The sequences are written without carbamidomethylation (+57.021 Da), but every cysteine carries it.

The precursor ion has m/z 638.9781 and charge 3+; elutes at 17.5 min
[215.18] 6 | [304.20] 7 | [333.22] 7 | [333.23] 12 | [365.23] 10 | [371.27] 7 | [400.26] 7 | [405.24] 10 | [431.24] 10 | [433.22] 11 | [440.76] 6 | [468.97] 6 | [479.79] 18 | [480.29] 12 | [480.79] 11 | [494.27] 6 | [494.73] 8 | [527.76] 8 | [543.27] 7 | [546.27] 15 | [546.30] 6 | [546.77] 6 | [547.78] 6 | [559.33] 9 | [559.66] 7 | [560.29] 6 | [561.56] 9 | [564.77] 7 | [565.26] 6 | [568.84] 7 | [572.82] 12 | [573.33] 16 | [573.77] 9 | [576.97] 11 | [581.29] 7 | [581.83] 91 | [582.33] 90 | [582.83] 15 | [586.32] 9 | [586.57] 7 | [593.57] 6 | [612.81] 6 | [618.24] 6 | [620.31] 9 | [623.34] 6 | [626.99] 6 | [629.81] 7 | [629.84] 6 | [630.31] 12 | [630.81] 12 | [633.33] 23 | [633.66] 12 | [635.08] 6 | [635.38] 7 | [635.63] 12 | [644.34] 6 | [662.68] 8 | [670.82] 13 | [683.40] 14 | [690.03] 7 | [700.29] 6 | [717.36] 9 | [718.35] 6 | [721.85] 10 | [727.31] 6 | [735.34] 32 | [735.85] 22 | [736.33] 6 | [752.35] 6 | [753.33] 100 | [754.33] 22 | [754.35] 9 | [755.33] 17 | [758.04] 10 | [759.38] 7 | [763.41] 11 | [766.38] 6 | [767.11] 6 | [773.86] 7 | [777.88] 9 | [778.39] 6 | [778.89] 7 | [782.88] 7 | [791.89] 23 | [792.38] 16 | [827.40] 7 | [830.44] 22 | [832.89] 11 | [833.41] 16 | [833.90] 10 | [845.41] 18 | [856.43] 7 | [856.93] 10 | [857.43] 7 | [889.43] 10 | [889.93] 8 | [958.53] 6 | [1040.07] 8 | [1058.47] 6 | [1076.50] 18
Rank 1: HLNESGDPSSKSTEIKW, probability 0.99
Modifications: none
Formula: C82H127N23O30
Theoretical neutral mass: 1913.9119 Da
Precursor mass error: +0.3 ppm
Share of listed intensity explained: 32%
Cleavages seen: 10 of 16
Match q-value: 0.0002
Neutral mass: 1913.912 Da
Labelled peaks: y_2 = 333.23 | b_3 = 365.23 | b_4 = 494.27 | b_11++ = 576.97 | b_5 = 581.29 | y_10++ = 581.83 | b_12++ or b_6-H2O = 620.31 | precursor-H2O+++ = 633.33 | b_13++ = 670.82 | b_14++ = 735.34 | b_7 = 753.33 | b_7 isotope = 754.33 | y_6 = 763.41 | b_15++ = 791.89 | y_15++ = 832.89 | y_16++ = 889.43

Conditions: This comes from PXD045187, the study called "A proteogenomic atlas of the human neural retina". Organism: Homo sapiens. Conditions of this sample: material: neural retina; clinical group: healthy (no visual impairment). The sample was digested using chymotrypsin. Spectrometer: timsTOF Pro 2. MS2 resolution: low (0.5 m/z tolerance).